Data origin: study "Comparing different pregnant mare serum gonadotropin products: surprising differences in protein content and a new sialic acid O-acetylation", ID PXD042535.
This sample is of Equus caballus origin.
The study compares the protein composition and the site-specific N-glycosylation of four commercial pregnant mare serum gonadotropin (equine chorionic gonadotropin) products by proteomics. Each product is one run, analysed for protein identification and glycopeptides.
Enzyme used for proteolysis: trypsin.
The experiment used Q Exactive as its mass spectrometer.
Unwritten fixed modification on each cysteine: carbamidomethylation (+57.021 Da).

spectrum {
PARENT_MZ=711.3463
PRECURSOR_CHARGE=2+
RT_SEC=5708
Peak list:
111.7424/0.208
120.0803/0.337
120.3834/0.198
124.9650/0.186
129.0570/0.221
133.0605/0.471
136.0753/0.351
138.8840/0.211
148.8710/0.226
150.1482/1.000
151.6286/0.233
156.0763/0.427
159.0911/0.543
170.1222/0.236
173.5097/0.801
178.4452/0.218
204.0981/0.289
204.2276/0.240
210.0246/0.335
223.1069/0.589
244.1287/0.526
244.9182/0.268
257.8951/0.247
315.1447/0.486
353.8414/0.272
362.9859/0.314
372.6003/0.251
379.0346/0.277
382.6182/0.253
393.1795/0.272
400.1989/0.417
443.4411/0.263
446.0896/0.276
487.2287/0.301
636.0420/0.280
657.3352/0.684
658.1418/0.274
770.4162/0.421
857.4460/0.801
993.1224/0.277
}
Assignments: 120.0803 = imm F, 136.0753 = imm Y, 156.0763 = y1, 159.0911 = imm W, 223.1069 = a2, 400.1989 = y3, 487.2287 = y4, 657.3352 = y6, 770.4162 = y7, 857.4460 = y8
Best hit: SYWQSLGISPFH, probability 99%
PTMs: none | Molecular formula: C68H92N16O18 | Calculated mass: 1420.6776 Da | Share of listed intensity explained: 34% | Bond coverage: 6 of 11 | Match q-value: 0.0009 | Protein match: Transthyretin (TTR, F6UL68) | Residues: 97-108